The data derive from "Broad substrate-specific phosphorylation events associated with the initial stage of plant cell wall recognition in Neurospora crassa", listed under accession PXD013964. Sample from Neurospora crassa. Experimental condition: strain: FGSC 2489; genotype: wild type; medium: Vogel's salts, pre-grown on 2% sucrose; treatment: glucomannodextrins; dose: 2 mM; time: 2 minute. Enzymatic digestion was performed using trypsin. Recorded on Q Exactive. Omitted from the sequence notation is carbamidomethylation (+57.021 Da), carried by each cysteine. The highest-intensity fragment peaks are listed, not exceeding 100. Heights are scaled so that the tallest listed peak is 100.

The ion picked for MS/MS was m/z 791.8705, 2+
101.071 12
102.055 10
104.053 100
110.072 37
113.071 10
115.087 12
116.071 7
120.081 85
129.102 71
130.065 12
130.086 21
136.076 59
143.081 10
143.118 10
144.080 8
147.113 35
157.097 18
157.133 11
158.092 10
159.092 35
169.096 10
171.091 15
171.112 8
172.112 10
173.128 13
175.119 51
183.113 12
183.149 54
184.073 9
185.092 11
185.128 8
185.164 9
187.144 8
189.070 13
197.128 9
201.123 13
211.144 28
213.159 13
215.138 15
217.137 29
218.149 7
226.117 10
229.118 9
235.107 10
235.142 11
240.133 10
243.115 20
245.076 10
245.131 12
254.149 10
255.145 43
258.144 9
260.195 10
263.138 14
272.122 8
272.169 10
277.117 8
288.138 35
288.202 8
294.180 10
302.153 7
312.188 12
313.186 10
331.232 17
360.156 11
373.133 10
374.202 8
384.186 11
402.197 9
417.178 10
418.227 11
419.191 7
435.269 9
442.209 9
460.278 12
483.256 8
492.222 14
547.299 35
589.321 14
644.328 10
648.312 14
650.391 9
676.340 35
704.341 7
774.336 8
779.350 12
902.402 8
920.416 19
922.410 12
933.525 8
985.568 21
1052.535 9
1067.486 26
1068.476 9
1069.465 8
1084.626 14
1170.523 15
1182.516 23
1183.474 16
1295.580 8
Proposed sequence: VGMLDFESDEEALK
Estimated confidence: 99%
Other contenders: none
Explained intensity: 34%
Protein match: Uncharacterized protein (NCU07942, Q7S9X6)
Protein positions: 250-263
Order not shown by the fragments: V1-G2, E7-S8
Explained peaks:
m/z 102.055: imm. E
m/z 104.053: imm. M
m/z 120.081: imm. F
m/z 129.102: a2
m/z 130.086: y1-NH3
m/z 147.113: y1
m/z 157.097: b2
m/z 260.195: y2
m/z 288.138: b3
m/z 302.153: internal GML
m/z 331.232: y3
m/z 360.156: internal MLD
m/z 417.178: internal GMLD
m/z 460.278: y4
m/z 589.321: y5
m/z 648.312: y11²⁺
m/z 704.341: y6
m/z 774.336: b7-H2O
m/z 902.402: y8-H2O
m/z 920.416: y8
m/z 1067.486: y9
m/z 1182.516: y10
m/z 1295.580: y11